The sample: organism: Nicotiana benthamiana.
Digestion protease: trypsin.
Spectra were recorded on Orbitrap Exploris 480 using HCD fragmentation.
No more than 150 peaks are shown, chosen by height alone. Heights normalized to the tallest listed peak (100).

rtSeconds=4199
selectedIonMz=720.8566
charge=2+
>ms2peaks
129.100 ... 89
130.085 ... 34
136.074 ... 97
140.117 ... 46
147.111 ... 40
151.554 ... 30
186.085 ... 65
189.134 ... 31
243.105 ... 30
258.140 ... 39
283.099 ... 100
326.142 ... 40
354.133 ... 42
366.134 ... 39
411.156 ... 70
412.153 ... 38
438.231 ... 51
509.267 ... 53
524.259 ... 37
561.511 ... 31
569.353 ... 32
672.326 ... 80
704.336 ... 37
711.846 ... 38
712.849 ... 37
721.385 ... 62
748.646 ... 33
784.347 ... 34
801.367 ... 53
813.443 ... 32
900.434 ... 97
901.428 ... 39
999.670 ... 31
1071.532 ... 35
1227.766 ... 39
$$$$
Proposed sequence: QGNAGIVEYAYQK
Conf.: 99%
Modified residues: none; Mass error: -4.1 ppm; Share of listed intensity explained: 60%; Bonds covered: 7 of 12; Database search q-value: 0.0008; Order not shown by the fragments: Q1-G2, N3-I6, Y11-Q12
Labelled peaks: 129.100 [y1-H2O] | 130.085 [y1-NH3] | 136.074 [immonium Y] | 147.111 [y1] | 186.085 [b2] | 243.105 [internal GNA] | 258.140 [y2-NH3] | 283.099 [b3-NH3] | 354.133 [b4-NH3] | 411.156 [b5-NH3] | 438.231 [y3] | 509.267 [y4] | 672.326 [y5] | 711.846 [precursor-H2O++] | 784.347 [y6-NH3] | 801.367 [y6] | 900.434 [y7]